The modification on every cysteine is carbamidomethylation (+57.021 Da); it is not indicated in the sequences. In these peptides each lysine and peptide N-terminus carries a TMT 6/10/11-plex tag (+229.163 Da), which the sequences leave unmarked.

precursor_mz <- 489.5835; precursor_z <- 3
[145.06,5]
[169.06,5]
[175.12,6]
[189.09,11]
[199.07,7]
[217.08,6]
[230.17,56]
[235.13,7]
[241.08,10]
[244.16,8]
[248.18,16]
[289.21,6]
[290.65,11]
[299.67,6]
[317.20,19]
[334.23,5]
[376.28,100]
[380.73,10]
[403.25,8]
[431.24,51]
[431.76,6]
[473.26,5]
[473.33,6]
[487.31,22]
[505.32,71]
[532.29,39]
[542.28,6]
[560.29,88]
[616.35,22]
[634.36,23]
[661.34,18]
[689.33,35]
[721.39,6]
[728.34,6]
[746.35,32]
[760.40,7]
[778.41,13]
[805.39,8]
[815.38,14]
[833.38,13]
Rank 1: SNEEGSEEK
Probability correct: 0.99
Alternative assignments: none
Monoisotopic mass: 1465.7302 Da | Error: -1.0 ppm | Bonds covered: 8 of 8 | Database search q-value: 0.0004 | Neutral mass: 1465.729 Da | Order not shown by the fragments: none
Peak assignments:
145.06	int GS
189.09	int SE-CO
199.07	int SE-H2O
217.08	int SE
230.17	tag ion
244.16	y2-H2O 2+
289.21	a1
317.20	b1
376.28	y1
403.25	a2
431.24	b2
487.31	y2-H2O
505.32	y2
532.29	a3
542.28	b3-H2O
560.29	b3
616.35	y3-H2O
634.36	y3
661.34	a4
689.33	b4
721.39	y4
728.34	b5-H2O
746.35	b5
760.40	y5-H2O
778.41	y5
805.39	a6
815.38	b6-H2O
833.38	b6

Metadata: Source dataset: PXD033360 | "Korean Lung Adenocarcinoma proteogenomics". Organism: Homo sapiens. Sample conditions: material: lung tissue; clinical group: never-smoker lung adenocarcinoma without EGFR or ALK alteration; extract: tryptic peptides, high-pH reversed-phase fraction, global proteome; fraction: 22. Digested with trypsin. How were the spectra acquired? On Q Exactive, using HCD.